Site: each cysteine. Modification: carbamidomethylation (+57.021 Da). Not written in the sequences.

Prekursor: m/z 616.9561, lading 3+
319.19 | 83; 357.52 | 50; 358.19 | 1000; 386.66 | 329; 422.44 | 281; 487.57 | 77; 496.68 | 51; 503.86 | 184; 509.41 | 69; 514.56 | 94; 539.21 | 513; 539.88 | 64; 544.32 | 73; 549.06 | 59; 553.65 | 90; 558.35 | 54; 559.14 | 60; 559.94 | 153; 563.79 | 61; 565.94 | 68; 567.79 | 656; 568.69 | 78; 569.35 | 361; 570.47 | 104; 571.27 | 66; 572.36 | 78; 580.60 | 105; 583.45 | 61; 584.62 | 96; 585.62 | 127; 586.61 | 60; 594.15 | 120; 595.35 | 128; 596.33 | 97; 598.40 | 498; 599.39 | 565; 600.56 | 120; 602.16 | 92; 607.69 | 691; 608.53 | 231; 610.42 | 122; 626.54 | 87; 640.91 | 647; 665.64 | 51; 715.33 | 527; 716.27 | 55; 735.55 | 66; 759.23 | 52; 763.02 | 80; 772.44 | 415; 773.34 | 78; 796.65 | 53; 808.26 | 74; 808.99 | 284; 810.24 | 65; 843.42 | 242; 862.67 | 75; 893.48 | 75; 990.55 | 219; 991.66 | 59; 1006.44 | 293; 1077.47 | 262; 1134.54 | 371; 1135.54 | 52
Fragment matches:
y3	319.19
y6	602.16
y7	715.33
y7++	358.19
y8	772.44
y8++	386.66
y9	843.42
y9++	422.44
y12++	563.79
y14++	640.91
y16++	763.02
b6	569.35
b10	893.48
b11	1006.44
b11++	503.86
b12	1077.47
b12++	539.21
b13	1134.54
b13++	567.79
b6 M+1	570.47
y7 M+1	716.27
y8 M+1	773.34
b13 M+1	1135.54
Top hit: GP[+15.9949]PGP[+15.9949]MGPP[+15.9949]GLAGP[+15.9949]PGESGR
Estimated confidence: outside chance
Other candidates: GPP[+15.9949]GP[+15.9949]MGPP[+15.9949]GLAGP[+15.9949]PGESGR [outside chance]; GP[+15.9949]P[+15.9949]GPMGPP[+15.9949]GLAGP[+15.9949]PGESGR [outside chance]; GP[+15.9949]PGPM[+15.9949]GPP[+15.9949]GLAGP[+15.9949]PGESGR [outside chance]
Neutral mass: 1847.846 Da

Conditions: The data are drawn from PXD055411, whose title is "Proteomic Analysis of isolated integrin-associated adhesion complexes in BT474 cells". The sample was obtained from Homo sapiens. Recorded for this sample: strain: BT474; material: isolated integrin-associated adhesion complexes. Spectra were acquired on LTQ FT. The fragment scans are low resolution (about ±0.5 m/z).